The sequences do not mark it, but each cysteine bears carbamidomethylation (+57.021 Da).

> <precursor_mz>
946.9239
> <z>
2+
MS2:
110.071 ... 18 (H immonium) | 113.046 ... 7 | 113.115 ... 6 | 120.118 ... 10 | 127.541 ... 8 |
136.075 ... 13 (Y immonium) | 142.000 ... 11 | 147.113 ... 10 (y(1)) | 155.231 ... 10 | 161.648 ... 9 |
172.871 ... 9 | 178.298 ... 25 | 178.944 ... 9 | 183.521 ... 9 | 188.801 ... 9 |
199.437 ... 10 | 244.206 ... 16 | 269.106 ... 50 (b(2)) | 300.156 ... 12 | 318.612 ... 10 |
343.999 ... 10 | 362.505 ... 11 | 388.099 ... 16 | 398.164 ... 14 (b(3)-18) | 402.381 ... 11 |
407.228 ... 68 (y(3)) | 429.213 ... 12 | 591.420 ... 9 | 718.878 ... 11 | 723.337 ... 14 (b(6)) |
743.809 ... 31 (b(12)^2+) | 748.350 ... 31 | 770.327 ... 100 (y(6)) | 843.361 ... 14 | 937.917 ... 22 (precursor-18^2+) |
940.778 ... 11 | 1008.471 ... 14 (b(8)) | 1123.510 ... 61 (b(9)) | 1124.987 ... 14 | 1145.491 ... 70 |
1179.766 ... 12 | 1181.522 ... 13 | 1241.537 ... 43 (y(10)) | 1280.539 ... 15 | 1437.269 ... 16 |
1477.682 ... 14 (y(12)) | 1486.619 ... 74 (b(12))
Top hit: HMFHVAWVDPEDPYK plus a sodium ion in place of a proton (+21.982 Da), site not determined (0.90)

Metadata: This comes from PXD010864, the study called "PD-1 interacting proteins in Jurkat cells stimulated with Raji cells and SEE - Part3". The sample was obtained from Homo sapiens. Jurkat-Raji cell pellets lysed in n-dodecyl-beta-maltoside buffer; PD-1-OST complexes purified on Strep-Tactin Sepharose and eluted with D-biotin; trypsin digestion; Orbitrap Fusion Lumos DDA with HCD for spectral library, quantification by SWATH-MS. Sample details: strain: Jurkat T cells with Raji B cells; material: cell lysate; extract: Strep-Tactin affinity purification of PD-1 complexes. Proteolytic enzyme: trypsin. Acquisition was done on Orbitrap Fusion Lumos. Note that fragments of known charge are reported as if singly charged.